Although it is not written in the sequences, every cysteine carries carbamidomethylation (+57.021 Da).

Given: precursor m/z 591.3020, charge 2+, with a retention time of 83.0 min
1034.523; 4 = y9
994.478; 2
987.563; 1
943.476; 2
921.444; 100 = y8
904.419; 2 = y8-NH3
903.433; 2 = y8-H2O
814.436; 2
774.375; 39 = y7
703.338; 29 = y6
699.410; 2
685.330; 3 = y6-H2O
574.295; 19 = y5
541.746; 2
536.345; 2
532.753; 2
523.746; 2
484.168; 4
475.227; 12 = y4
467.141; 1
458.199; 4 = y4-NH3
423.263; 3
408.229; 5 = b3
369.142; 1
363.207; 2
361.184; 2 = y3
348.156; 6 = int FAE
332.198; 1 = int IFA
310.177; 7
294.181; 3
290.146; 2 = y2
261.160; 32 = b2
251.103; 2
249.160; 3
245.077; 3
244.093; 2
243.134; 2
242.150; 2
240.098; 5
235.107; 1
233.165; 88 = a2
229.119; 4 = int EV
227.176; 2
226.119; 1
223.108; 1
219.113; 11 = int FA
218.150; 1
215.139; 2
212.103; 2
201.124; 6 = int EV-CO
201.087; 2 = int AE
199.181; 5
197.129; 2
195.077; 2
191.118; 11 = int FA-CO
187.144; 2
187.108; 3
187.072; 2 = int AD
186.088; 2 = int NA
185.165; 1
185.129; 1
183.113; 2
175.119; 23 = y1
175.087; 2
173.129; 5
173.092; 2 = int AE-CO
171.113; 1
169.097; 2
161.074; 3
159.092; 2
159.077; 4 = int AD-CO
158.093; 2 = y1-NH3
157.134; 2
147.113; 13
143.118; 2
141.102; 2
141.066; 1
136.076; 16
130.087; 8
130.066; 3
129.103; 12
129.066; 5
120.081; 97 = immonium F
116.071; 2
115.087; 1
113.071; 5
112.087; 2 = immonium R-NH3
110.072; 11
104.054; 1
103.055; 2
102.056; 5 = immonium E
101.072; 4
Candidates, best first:
* FIFAEVNADR, probability 0.99
Error: +1.5 ppm
Protein: Protein-glutamine gamma-glutamyltransferase E (TGM3, Q08188)
Residues: 388-397
Precursor neutral mass: 1180.589 Da
Order taken from the database: none

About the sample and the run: organism=Homo sapiens. Recorded for this sample: material: saliva; clinical group: healthy; fraction: 2. The method of fragmentation was HCD.